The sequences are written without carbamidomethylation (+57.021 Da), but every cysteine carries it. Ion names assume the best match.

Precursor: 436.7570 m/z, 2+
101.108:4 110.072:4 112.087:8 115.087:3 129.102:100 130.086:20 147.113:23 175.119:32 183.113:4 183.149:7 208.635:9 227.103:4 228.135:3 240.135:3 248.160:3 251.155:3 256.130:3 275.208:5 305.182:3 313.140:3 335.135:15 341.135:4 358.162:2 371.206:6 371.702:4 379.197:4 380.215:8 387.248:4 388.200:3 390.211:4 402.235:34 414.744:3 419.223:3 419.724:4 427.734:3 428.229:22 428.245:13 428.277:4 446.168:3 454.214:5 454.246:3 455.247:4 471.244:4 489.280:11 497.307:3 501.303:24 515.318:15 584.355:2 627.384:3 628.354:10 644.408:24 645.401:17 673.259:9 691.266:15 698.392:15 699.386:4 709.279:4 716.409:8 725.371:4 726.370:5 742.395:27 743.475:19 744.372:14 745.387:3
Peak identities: R-NH3 immonium = 112.087 | y1 = 175.119 | b2 = 228.135 | y6-H2O^2 = 371.206 | y6-NH3^2 = 371.702 | y6^2 = 380.215 | y3 = 390.211 | prec-NH3^2 = 428.245 | y4 = 489.280 | b5 = 584.355 | y5-NH3 = 628.354 | b6 = 698.392 | y6-NH3 = 742.395
Candidate: INRVTNR, 0.98
Mods: none; Calculated monoisotopic mass: 871.4988 Da; Matched intensity: 22%; Protein match: 2-oxoglutarate dehydrogenase-like, mitochondrial (OGDHL, Q9ULD0); Protein positions: 345-351; Protein's organism: Homo sapiens; Neutral mass: 871.499 Da; Residues whose order the peaks leave open: none

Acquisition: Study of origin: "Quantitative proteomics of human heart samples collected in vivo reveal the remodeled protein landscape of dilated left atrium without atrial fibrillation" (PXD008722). Source organism: Homo sapiens. Sample conditions: material: right atrium biopsy; clinical group: mitral valve regurgitation; fraction: 9. The protease here was trypsin. Mass spectrometer: Q Exactive. Fragmentation method: HCD.